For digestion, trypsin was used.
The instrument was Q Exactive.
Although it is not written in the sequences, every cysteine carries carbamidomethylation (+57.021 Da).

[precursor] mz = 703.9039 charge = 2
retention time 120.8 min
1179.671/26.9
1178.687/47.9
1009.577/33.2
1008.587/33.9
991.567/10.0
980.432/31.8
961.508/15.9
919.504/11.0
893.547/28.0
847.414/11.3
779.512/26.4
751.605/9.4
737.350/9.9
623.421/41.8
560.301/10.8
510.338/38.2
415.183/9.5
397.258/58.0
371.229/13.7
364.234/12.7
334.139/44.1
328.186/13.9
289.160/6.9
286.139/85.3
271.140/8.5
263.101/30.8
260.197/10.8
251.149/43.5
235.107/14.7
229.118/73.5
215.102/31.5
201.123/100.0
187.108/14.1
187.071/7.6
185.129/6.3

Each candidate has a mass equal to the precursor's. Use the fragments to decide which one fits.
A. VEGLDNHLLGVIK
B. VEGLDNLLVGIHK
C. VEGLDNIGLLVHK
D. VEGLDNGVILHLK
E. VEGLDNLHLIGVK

Answer D: VEGLDNGVILHLK. For the b and y ions, the match counts are 7 for A, 7 for B, 6 for C, 10 for D and 6 for E.

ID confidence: 0.99
Peak labels:
- y2, 260.20
- y3, 397.26
- y4, 510.34
- y5, 623.42
- y7, 779.51
- y8, 893.55
- y9, 1008.59
- y11, 1178.69
- b2, 229.12
- b3, 286.14
- y9-NH3, 991.57
- a2, 201.12
- int. EG, 187.07
- int. LH, 251.15
- int. NGV, 271.14
- int. ILH, 364.23
- int. EGLD, 415.18